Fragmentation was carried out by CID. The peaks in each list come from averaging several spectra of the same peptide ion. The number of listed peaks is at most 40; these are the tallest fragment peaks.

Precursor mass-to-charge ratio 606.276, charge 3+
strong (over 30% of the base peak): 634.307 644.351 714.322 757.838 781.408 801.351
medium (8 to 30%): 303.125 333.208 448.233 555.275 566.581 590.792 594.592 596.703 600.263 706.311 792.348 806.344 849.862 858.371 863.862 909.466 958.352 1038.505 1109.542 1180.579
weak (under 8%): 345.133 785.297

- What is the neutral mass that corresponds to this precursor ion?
  A neutral mass of 1815.806 Da follows from (m/z − 1.00728) × 3.

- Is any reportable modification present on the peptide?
  Yes, this peptide carries carbamidomethylation on C5.

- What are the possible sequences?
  {"TNSSC(cam)SAAEQHPVDSVK": "very strong"}

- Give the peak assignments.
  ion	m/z
y15^2+	801.351
y6	644.351
y13^2+	714.322
y14^2+	757.838
y12^2+	634.307
y7	781.408
y11^2+	590.792
precursor-H2O^3+	600.263
y10^2+	555.275
y15-H2O^2+	792.348
y10	1109.542
y9	1038.505
y8	909.466
y4	448.233
y16^2+	858.371
y11	1180.579
y3	333.208
b3	303.125
y16-NH3^2+	849.862